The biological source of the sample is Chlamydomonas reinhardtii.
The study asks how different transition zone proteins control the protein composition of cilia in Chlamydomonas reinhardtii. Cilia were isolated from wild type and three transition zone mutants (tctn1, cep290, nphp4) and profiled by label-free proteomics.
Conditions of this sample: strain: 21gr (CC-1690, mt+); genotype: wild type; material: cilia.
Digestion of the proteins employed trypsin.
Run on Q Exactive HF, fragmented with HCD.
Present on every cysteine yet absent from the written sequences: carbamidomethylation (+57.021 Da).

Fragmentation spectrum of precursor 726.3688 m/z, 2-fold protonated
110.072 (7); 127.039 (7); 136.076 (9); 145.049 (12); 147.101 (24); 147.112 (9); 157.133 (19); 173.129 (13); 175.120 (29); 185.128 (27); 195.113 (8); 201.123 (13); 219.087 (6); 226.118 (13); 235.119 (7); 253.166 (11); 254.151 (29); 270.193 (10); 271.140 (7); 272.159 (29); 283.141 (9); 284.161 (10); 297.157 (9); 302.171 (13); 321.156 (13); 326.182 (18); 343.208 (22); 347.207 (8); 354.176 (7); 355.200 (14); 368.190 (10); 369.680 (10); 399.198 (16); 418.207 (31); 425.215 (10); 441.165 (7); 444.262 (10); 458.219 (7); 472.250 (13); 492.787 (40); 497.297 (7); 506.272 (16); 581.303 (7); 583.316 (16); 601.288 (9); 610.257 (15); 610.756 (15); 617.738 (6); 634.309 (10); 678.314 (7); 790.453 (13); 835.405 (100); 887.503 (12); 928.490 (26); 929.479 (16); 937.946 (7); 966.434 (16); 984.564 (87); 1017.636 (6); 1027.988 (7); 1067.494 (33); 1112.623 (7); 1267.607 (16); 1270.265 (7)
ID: IASITMPHEEPAR (high)
PTMs: none
Molecular formula: C62H102N18O20S
Theoretical neutral mass: 1450.7238 Da
Precursor mass error: -0.6 ppm
Cleavages seen: 10 of 12
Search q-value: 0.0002
Protein match: Uncharacterized protein (CHLRE_12g486208v5, A0A2K3D2E8)
Organism: Chlamydomonas reinhardtii
Stretches of unproven order: I1-A2, P11-A12
Fragment ions: H immonium 110.072, a2 157.133, int. SI-CO 173.129, y1 175.120, b2 185.128, int. SI 201.123, int. PH 235.119, b3-H2O 254.151, b3 272.159, int. SIT-H2O 284.161, int. SIT 302.171, y3-NH3 326.182, y3 343.208, y6++ 369.680, y7++ 418.207, y4 472.250, y5 601.288, y11++ 634.309, y7 835.405, y8 966.434, y9 1067.494, y11 1267.607